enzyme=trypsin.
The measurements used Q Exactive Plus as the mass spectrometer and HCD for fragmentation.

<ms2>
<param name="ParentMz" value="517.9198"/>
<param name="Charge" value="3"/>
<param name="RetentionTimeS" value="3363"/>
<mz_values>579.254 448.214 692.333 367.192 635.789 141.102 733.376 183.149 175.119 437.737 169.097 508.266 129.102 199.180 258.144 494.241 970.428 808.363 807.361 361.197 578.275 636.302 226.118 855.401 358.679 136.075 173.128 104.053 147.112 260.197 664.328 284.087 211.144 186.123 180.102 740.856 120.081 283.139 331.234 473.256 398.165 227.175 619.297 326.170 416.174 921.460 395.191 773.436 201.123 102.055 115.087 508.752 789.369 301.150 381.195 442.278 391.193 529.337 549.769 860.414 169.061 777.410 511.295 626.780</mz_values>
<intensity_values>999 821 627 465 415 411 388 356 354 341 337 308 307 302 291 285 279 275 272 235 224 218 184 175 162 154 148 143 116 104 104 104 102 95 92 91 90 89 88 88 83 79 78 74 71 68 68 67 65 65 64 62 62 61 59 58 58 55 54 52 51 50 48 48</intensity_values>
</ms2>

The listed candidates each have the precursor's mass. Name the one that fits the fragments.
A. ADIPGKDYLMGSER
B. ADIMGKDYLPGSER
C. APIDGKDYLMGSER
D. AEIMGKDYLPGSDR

Best fit: C

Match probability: 0.99
Peak identities: 102.055 = imm. E; 104.053 = imm. M; 136.075 = imm. Y; 141.102 = a2; 169.097 = b2; 175.119 = y1; 183.149 = int(PI-CO); 186.123 = int(GK); 211.144 = int(PI); 301.150 = int(DGK); 326.170 = int(PID); 391.193 = y3; 416.174 = int(DGKD); 448.214 = y4; 494.241 = y13³⁺; 549.769 = y9²⁺; 578.275 = y10²⁺; 579.254 = y5; 626.780 = y11-H2O²⁺; 635.789 = y11²⁺; 692.333 = y6; 740.856 = y13²⁺; 855.401 = y7; 860.414 = b8; 970.428 = y8